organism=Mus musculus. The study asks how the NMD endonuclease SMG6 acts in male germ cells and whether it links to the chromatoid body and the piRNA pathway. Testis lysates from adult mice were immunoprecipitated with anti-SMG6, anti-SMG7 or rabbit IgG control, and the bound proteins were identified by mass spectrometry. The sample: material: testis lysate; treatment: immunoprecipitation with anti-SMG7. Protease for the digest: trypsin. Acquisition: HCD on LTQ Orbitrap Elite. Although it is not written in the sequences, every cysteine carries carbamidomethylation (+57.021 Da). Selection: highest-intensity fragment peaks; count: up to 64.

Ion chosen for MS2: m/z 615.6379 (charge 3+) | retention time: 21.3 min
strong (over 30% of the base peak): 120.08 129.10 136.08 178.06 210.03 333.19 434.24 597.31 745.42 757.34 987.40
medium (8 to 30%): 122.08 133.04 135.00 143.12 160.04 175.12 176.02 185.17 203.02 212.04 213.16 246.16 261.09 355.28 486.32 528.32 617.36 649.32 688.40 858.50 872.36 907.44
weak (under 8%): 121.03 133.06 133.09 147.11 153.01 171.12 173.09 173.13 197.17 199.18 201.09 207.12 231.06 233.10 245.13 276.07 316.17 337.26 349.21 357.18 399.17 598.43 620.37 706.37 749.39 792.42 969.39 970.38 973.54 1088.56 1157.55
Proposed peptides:
* KLLMMAGIDDCYTSAR | 90%
Monoisotopic mass: 1843.8631 Da
Error: +15.6 ppm
Share of listed intensity explained: 58%
Cleavages seen: 13 of 15
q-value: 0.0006
Order not fixed by the main ion series: K1-L3
Peaks accounted for:
| m/z | ion |
|---|---|
| 133.04 | imm. C(cam) |
| 136.08 | imm. Y |
| 143.12 | internal GI-CO |
| 171.12 | internal GI |
| 175.12 | y1+ |
| 231.06 | internal DD |
| 245.13 | internal LM |
| 246.16 | y2+ |
| 276.07 | internal DC |
| 316.17 | y3-NH3+ |
| 333.19 | y3+ |
| 337.26 | b3-H2O+ |
| 355.28 | b3+ |
| 357.18 | internal AGID |
| 434.24 | y4+ |
| 486.32 | b4+ |
| 597.31 | y5+ |
| 617.36 | b5+ |
| 688.40 | b6+ |
| 745.42 | b7+ |
| 757.34 | y6+ |
| 858.50 | b8+ |
| 872.36 | y7+ |
| 969.39 | y8-H2O+ |
| 970.38 | y8-NH3+ |
| 973.54 | b9+ |
| 987.40 | y8+ |
| 1088.56 | b10+ |